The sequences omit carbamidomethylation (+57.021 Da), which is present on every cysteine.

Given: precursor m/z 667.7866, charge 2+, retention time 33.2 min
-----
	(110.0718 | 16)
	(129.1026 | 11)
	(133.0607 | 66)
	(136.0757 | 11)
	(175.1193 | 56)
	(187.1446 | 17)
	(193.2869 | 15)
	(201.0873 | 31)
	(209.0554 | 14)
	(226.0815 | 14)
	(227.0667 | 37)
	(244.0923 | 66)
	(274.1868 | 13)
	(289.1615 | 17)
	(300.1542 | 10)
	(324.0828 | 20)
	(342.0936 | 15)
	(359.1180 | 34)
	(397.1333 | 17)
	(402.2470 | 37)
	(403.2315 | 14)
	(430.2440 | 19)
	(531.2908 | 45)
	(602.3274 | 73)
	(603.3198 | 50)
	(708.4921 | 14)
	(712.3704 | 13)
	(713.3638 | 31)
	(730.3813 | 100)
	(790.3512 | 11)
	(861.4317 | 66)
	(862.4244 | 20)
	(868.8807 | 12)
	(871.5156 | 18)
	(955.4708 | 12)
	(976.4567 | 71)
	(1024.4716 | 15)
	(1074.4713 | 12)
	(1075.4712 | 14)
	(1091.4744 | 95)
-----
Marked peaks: {"y1": 175.1193, "y2": 289.1615, "y3": 402.2470, "y4": 531.2908, "y5": 602.3274, "y6": 730.3813, "y7": 861.4317, "y8": 976.4567, "y9": 1091.4744, "b2": 244.0923, "b3": 359.1180, "y6-H2O": 712.3704, "y6-NH3": 713.3638, "y9-NH3": 1074.4713, "b2-H2O": 226.0815, "b2-NH3": 227.0667, "b3-NH3": 342.0936, "int AE": 201.0873, "y9-NH3 M+1": 1075.4712}
Assignment: DQDN(deam)MQAELNR
P(correct): 99%
Modifications: deamidation on N4 | Chemical formula: C51H83N17O23S | Theoretical neutral mass: 1333.5568 Da | Error: +1.4 ppm | Bond coverage: 9 of 10 | Precursor neutral mass: 1333.559 Da

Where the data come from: In terms of species, the sample is from Homo sapiens. Proteins were cut into peptides with trypsin. Spectra were acquired by HCD fragmentation.